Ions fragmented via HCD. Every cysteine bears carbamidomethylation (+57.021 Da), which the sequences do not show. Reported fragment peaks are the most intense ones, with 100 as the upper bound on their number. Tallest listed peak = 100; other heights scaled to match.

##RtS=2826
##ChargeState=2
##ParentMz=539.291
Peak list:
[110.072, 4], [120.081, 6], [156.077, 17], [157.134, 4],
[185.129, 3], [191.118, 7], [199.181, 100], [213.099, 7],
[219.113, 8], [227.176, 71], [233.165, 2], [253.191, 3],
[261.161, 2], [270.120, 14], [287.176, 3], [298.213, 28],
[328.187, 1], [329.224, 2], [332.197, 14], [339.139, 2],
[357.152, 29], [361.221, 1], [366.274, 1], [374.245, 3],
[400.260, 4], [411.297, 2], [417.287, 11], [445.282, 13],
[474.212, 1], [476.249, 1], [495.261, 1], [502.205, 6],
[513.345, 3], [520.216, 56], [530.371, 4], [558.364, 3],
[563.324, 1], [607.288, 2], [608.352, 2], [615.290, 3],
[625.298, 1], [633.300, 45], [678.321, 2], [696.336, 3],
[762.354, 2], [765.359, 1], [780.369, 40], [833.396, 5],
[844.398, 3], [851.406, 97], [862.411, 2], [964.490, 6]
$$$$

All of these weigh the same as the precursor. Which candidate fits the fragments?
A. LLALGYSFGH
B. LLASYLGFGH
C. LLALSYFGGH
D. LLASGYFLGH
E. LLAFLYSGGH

Option E: LLAFLYSGGH.

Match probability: 0.99
Ion assignments: y1 +H (156.08), y2 +G (213.10), y3 +G (270.12), y4 +S (357.15), y5 +Y (520.22), y6 +L (633.30), y7 +F (780.37), y8 +A (851.41), y9 +L (964.49), b2 +LL (227.18), b3 +A (298.21), b4 +F (445.28), b5 +L (558.36), y4-18 (339.14), y5-18 (502.21), y6-18 (615.29), y7-18 (762.35), y8-18 (833.40), a2 (199.18), a4 (417.29), a5 (530.37), LA-28 internal (157.13), LA internal (185.13), AF-28 internal (191.12), AF internal (219.11), FL-28 internal (233.17), FL internal (261.16), LAF internal (332.20), AFLY internal (495.26), immonium H (110.07), immonium F (120.08)